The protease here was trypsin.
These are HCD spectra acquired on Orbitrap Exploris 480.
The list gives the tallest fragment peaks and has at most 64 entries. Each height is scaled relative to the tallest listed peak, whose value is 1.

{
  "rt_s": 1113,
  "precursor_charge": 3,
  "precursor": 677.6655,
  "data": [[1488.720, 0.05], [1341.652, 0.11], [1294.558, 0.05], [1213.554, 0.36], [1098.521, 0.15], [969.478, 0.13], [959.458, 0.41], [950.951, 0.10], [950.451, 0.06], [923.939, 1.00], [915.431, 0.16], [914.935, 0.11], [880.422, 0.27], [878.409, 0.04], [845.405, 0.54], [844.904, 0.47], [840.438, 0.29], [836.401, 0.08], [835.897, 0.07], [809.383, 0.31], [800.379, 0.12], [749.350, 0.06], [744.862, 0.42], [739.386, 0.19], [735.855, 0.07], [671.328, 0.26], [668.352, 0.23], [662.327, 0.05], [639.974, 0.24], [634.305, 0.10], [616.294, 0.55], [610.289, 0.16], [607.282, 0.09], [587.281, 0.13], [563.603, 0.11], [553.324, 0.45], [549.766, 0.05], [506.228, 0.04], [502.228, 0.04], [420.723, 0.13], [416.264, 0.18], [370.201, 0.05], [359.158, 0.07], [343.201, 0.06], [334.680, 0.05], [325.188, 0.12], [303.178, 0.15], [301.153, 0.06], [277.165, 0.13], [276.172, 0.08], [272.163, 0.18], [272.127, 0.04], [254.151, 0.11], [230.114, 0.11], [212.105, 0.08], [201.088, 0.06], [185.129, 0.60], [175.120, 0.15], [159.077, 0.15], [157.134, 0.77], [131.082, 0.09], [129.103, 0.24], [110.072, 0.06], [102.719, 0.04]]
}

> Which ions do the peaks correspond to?
ion	m/z
imm(H)	110.072
int. AS-CO	131.082
a_2	157.134
int. AS	159.077
y_1	175.120
b_2	185.129
int. AE	201.088
int. ASA-H2O	212.105
int. ASA	230.114
b_3-H2O	254.151
int. AAE	272.127
b_3	272.163
int. FK	276.172
y_4²⁺	277.165
int. ASAA	301.153
y_2	303.178
b_4-H2O	325.188
y_5²⁺	334.680
b_4	343.201
int. SAAE	359.158
y_6²⁺	370.201
y_3	416.264
y_7²⁺	420.723
y_9²⁺	549.766
y_4	553.324
b_11-H2O²⁺	587.281
y_10²⁺	607.282
y_16³⁺	616.294
y_17³⁺	639.974
y_11-H2O²⁺	662.327
y_5	668.352
y_11²⁺	671.328
y_12-H2O²⁺	735.855
y_6	739.386
y_12²⁺	744.862
y_13-H2O²⁺	800.379
y_13²⁺	809.383
y_14-H2O²⁺	835.897
y_14-H2O²⁺ isotope	836.401
y_7	840.438
y_14²⁺	844.904
y_14²⁺ isotope	845.405
y_15²⁺	880.422
y_16-H2O²⁺	914.935
y_16-NH3²⁺	915.431
y_16²⁺	923.939
y_17-H2O²⁺	950.451
y_17-NH3²⁺	950.951
y_17²⁺	959.458
y_8	969.478
y_9	1098.521
y_10	1213.554
y_11	1341.652
y_12	1488.720

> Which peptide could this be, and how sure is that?
LASAAEFKDEETADHIQR
Confidence: 99%